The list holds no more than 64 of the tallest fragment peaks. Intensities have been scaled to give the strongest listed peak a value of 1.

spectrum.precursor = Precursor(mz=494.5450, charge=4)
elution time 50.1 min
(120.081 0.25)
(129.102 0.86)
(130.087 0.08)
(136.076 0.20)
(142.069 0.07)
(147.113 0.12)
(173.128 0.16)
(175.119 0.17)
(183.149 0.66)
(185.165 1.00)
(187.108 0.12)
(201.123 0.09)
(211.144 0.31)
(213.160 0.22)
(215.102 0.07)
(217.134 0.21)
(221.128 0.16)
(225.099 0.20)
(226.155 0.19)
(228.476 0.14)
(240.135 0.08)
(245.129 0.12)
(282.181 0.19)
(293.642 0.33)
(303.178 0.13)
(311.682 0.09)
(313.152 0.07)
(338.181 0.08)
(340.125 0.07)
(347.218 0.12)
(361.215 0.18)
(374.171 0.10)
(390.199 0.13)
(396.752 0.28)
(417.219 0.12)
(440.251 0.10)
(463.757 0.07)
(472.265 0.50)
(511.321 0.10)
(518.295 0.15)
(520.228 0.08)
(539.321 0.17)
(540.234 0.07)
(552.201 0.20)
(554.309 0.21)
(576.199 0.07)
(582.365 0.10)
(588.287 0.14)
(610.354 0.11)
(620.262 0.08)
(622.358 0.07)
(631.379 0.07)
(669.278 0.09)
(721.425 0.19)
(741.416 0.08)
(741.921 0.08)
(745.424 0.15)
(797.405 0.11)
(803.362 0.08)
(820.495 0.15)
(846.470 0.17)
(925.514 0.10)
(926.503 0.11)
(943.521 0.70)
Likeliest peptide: VIPLAPKDVVPTNLKNEK, probability 0.99
Formula: C90H155N23O26 | Monoisotopic mass: 1974.1514 Da | Bond coverage: 9 of 17 | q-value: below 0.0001
Peak labels:
a2	185.17
y1-H2O	129.10
y8	943.52
y8(2+)	472.27
b2	213.16
internal PLA	282.18
internal PKDVV	539.32
y7	846.47
y6	745.42
y4	518.30
y3	390.20
y1	147.11
y8-NH3	926.50
b17(3+)	610.35
internal PKDV	440.25
y8-H2O	925.51
y13(2+) isotope	741.92
y13(2+)	741.42
y1-NH3	130.09
internal PLAPKD	622.36
internal PTN	313.15
y5	631.38

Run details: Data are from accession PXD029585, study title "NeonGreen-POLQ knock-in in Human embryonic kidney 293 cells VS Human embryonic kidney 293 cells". The origin of the sample is Homo sapiens. Recorded for this sample: strain: HEK-293T; material: nuclear extract; extract: mNeonGreen-Trap immunoprecipitation. Digestion protease: trypsin. Fragment spectra were generated by HCD and measured on Orbitrap Exploris 480.